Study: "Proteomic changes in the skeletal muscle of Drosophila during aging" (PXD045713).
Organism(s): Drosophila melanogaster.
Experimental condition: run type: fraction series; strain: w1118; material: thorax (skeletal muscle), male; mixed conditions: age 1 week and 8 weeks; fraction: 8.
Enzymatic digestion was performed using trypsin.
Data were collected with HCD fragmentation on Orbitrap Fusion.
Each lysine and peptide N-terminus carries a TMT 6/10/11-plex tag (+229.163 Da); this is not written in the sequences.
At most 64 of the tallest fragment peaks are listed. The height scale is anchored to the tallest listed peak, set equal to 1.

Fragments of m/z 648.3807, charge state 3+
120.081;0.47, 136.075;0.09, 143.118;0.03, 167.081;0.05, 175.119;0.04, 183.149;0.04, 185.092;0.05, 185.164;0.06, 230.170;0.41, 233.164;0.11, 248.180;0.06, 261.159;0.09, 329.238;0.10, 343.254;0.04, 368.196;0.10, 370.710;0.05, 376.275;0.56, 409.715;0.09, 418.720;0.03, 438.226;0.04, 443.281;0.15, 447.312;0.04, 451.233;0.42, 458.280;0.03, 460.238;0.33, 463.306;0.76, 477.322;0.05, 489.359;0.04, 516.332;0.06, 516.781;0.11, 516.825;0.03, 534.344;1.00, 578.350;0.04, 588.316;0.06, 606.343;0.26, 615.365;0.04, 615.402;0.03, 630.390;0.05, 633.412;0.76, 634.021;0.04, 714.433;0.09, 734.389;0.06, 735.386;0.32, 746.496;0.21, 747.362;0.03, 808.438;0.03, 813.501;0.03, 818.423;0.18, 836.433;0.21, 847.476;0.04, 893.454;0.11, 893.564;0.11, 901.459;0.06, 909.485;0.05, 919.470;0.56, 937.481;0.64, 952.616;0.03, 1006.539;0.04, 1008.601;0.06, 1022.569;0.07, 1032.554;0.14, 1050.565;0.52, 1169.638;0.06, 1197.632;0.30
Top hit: VNYETTLFIVASK
ID confidence: 0.99
Mods: only the fixed ones
Chemical formula: C85[13C]8H149N17[15N]2O25
Calculated monoisotopic mass: 1942.1181 Da
Mass error: +1.1 ppm
Explained intensity: 77%
Protein: Glucose-6-phosphate isomerase (Pgi, P52029)
Position in protein: 203-215
Species: Drosophila melanogaster
Measured neutral mass: 1942.120 Da
Order not shown by the fragments: none
Peaks accounted for:
* 120.081 = immonium F
* 136.075 = immonium Y
* 230.170 = tag ion
* 233.164 = LF-CO internal
* 261.159 = LF internal
* 329.238 = b(1)
* 376.275 = y(1)
* 443.281 = b(2)
* 463.306 = y(2)
* 516.332 = y(3)-H2O
* 534.344 = y(3)
* 578.350 = a(3)
* 606.343 = b(3)
* 615.402 = y(4)-H2O
* 633.412 = y(4)
* 735.386 = b(4)
* 746.496 = y(5)
* 808.438 = a(5)
* 818.423 = b(5)-H2O
* 836.433 = b(5)
* 893.564 = y(6)
* 909.485 = a(6)
* 919.470 = b(6)-H2O
* 937.481 = b(6)
* 1022.569 = a(7)
* 1032.554 = b(7)-H2O
* 1050.565 = b(7)
* 1169.638 = a(8)
* 1197.632 = b(8)